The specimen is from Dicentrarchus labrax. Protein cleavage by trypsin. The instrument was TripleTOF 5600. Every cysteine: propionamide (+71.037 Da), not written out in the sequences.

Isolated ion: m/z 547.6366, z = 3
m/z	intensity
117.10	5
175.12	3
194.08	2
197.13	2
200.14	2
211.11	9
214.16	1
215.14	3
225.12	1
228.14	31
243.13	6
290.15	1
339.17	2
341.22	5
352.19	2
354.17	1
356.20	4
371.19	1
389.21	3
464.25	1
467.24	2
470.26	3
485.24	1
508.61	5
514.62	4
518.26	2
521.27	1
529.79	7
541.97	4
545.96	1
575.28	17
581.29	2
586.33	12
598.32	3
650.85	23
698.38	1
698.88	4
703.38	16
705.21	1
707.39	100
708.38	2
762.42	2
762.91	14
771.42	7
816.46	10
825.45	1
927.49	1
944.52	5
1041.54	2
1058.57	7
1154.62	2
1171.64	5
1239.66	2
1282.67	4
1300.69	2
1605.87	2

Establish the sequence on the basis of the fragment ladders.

The precursor is at m/z 547.6366, its charge is 3+, and its neutral mass is 1639.888 Da.

y ions in order from the C-terminus, measured from water plus a proton (19.018):
y1 175.12: +156.10 = R
y2 290.15: +115.03 = D
y3 389.21: +99.06 = V
y4 518.26: +129.05 = E
y5 575.28: +57.02 = G
y6 703.38: +128.10 = K
y7 816.46: +113.08 = L/I
y8 944.52: +128.06 = Q
y9 1058.57: +114.05 = N
y10 1171.64: +113.07 = L/I
y11 1300.69: +129.05 = E
Going from the last y ion to the whole peptide (MH+): 340.21 = an unassigned stretch

b series from the N-terminal end, starting value H+ (1.007):
b2 228.14: +227.13 = possibly A + R, or L/I + N, or Q + V (order not shown)
b3 341.22: +113.08 = L/I
b4 470.26: +129.04 = E
b? 825.45: +355.19 = an unassigned stretch

The steps fix [227.13 Da]LELNQLKGEVDR, where a mass stands for residues that they leave open. Read L as L or I.

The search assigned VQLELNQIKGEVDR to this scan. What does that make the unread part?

Gap 227.13 -> VQ (227.127)
The whole peptide comes to 1639.889 Da, against 1639.888 measured.

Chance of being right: 99%
Peak labels: 175.12 = y1, 290.15 = y2, 389.21 = y3, 518.26 = y4, 575.28 = y5, 703.38 = y6, 352.19 = y6++, 816.46 = y7, 944.52 = y8, 1058.57 = y9, 529.79 = y9++, 1171.64 = y10, 586.33 = y10++, 1300.69 = y11, 650.85 = y11++, 707.39 = y12++, 771.42 = y13++, 514.62 = y13+++, 228.14 = b2, 341.22 = b3, 470.26 = b4, 825.45 = b7, 927.49 = y8-NH3, 464.25 = y8-NH3++, 1041.54 = y9-NH3, 521.27 = y9-NH3++, 1154.62 = y10-NH3, 698.38 = y12-H2O++, 698.88 = y12-NH3++, 762.42 = y13-H2O++, 762.91 = y13-NH3++, 211.11 = b2-NH3, 200.14 = a2, 541.97 = prec-NH3+++, 371.19 = internal-QLE